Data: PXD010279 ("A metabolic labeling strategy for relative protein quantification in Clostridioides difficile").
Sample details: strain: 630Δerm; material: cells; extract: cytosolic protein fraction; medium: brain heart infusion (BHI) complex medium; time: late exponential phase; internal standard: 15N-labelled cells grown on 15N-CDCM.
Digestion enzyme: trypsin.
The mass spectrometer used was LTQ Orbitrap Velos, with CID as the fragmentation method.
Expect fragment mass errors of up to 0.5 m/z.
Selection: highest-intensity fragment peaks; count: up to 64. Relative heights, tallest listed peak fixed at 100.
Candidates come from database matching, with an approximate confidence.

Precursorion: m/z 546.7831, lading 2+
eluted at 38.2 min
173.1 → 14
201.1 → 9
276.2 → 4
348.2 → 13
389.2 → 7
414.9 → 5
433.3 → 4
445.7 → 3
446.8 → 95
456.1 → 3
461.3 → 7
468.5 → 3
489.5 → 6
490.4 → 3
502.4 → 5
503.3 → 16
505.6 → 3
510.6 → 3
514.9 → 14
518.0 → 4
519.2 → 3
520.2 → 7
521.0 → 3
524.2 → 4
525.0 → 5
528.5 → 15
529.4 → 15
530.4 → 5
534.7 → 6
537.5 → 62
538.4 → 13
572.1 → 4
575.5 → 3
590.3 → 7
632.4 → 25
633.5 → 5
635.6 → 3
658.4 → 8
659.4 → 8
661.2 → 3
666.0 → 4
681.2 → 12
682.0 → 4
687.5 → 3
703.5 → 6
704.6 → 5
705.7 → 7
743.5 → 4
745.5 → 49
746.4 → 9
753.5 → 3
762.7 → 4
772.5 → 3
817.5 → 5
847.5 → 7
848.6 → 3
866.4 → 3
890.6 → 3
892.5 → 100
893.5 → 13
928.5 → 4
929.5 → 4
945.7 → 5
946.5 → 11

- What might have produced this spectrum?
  {"SIM(+15.99)IENIEK": "99%"}

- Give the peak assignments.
  y(7)	892.5
y(7)++	446.8
parent-H2O++	537.5
y(6)	745.5
y(5)	632.4
y(4)	503.3
a(2)	173.1
y(7) M+1	893.5
b(3)	348.2
b(8)	946.5
y(6) M+1	746.4
b(2)	201.1
b(5)	590.3
b(4)	461.3
y(3)	389.2
y(5) M+1	633.5
b(7)	817.5
b(8)-H2O	928.5
y(2)	276.2
a(4)	433.3

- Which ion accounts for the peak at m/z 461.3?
  m/z: 461.3 | Ion: b(4) | Description: the first 4 residues (SIMI), charge 1+

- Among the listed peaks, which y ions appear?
  y2, y3, y4, y5, y6 and y7.

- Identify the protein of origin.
  Peptidase T (pepT, Q18AP6), residues 294 to 302.